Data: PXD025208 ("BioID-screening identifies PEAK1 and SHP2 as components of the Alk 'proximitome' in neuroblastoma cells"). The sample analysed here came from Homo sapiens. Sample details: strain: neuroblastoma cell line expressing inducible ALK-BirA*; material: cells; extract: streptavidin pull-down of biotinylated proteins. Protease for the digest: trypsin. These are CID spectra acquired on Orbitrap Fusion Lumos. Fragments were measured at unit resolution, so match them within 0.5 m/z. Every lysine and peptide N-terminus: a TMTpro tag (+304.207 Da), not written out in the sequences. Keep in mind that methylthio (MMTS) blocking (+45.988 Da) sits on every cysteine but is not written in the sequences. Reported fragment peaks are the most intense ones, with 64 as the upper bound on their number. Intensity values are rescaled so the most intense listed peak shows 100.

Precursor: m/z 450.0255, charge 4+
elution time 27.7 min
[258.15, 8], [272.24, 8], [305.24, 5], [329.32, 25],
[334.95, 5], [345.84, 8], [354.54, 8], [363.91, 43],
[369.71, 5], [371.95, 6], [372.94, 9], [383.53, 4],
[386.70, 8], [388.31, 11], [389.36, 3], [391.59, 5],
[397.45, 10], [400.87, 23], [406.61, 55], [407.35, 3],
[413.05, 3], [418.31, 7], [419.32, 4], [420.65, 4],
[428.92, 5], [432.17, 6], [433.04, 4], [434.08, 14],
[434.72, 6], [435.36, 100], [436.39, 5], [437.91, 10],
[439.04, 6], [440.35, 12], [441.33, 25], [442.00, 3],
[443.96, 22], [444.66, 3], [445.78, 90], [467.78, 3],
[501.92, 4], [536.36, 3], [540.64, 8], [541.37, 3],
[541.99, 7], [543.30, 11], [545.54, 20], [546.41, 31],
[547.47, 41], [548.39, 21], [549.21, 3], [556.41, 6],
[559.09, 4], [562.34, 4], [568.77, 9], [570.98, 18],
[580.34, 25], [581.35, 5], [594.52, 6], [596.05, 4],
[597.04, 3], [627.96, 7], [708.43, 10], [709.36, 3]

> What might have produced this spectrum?
THNKQEK (0.95)

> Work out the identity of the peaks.
y2 +EK at 580.34 | y3 +Q at 708.43 | y4^2 +K at 570.98 | b2 +TH at 543.30 | b3^2 +N at 329.32 | b4^2 +K at 545.54 | b4^3 at 363.91 | b5^3 +Q at 406.61 | p-18^4 at 445.78 | y2 M+1 at 581.35 | y3 M+1 at 709.36